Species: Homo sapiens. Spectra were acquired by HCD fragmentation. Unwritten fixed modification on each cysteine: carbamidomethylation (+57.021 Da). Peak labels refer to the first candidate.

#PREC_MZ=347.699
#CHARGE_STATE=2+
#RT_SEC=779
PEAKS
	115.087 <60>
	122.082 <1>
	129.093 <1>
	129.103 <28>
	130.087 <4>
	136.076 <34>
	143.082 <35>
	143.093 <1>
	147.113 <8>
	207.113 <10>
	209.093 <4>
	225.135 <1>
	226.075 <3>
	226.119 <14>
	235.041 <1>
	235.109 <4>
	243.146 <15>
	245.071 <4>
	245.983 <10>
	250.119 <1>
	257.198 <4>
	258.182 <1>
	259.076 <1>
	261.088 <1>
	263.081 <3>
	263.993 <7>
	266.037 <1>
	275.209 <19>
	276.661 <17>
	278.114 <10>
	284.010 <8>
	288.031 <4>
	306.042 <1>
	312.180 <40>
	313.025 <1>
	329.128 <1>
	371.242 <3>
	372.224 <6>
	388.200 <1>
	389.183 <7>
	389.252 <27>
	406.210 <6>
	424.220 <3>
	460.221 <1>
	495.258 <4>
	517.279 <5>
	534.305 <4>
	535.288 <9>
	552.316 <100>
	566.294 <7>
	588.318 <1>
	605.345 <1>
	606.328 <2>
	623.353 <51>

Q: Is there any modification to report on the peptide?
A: No modification to report.

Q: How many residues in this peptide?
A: 6 amino acid residues.

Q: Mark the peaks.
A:
| m/z | ion |
|---|---|
| 147.113 | y1 +K |
| 275.209 | y2 +K |
| 389.252 | y3 +N |
| 552.316 | y4 +Y |
| 276.661 | y4 2+ |
| 623.353 | y5 +A |
| 312.180 | y5 2+ |
| 143.082 | b2 +AA |
| 129.103 | y1-H2O |
| 130.087 | y1-NH3 |
| 257.198 | y2-H2O |
| 258.182 | y2-NH3 |
| 371.242 | y3-H2O |
| 372.224 | y3-NH3 |
| 534.305 | y4-H2O |
| 535.288 | y4-NH3 |
| 606.328 | y5-NH3 |
| 115.087 | a2 |
| 207.113 | int AY-CO |
| 235.109 | int AY |
| 243.146 | int NK |
| 250.119 | int YN-CO |
| 278.114 | int YN |
| 406.210 | int YNK |
| 136.076 | imm. Y |

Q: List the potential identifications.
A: AAYNKK (prob. 99%)

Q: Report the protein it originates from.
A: Bifunctional 3'-phosphoadenosine 5'-phosphosulfate synthase 1 (PAPSS1, O43252), residues 563 to 568.

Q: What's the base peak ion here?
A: The ion observed at m/z 552.316 is y4. It represents the last 4 residues (YNKK), charge 1+.